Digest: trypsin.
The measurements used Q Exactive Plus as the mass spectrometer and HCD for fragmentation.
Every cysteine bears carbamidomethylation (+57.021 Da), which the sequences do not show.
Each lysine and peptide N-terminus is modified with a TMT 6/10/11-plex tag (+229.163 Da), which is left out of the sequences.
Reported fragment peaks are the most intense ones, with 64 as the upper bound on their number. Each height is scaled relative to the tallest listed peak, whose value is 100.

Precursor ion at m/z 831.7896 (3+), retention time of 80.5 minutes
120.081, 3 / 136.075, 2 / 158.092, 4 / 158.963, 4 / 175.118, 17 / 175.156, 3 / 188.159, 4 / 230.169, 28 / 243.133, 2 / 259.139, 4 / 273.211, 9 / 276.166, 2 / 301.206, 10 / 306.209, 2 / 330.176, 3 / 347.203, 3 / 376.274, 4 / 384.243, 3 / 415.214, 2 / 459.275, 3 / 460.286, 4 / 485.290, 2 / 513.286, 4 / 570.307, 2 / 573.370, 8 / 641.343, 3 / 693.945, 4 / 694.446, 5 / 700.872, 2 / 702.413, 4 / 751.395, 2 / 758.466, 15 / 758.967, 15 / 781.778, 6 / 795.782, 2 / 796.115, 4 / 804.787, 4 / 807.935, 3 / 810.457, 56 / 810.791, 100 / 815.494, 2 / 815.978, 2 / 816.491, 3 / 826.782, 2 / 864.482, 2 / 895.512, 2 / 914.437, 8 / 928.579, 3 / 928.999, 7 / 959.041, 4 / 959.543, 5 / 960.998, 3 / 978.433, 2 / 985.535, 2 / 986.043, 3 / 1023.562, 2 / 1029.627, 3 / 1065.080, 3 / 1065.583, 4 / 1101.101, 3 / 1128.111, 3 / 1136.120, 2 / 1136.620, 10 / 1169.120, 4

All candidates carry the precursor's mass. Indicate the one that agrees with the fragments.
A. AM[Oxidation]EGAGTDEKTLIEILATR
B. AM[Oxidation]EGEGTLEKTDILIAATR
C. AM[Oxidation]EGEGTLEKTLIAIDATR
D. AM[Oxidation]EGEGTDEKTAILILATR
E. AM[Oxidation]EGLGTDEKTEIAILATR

Choose A, AM[Oxidation]EGAGTDEKTLIEILATR.

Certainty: almost certain, 99%
Peak labels: y_1 = 175.118, y_2 = 276.166, y_3 = 347.203, y_4 = 460.286, y_5 = 573.370, y_6 = 702.413, y_7 = 815.494, y_8 = 928.579, y_9 = 1029.627, y_10^2 = 693.945, y_11^2 = 758.466, y_12^2 = 815.978, y_16^2 = 959.041, y_17^2 = 1023.562, b_1 = 301.206, b_8 = 978.433, b_14^2 = 960.998, y_1-17 = 158.092, y_2-17 = 259.139, y_3-17 = 330.176, b_2-64 = 384.243, b_3-64 = 513.286, b_4-64 = 570.307, b_5-64 = 641.343, b_8-64 = 914.437, b_16-18^2 = 1065.080, a_1 = 273.211, parent-64^3 = 810.457, whole tag = 230.169, y_10^2 isotope = 694.446, y_11^2 isotope = 758.967, parent-64^3 isotope = 810.791, y_16^2 isotope = 959.543, b_16-18^2 isotope = 1065.583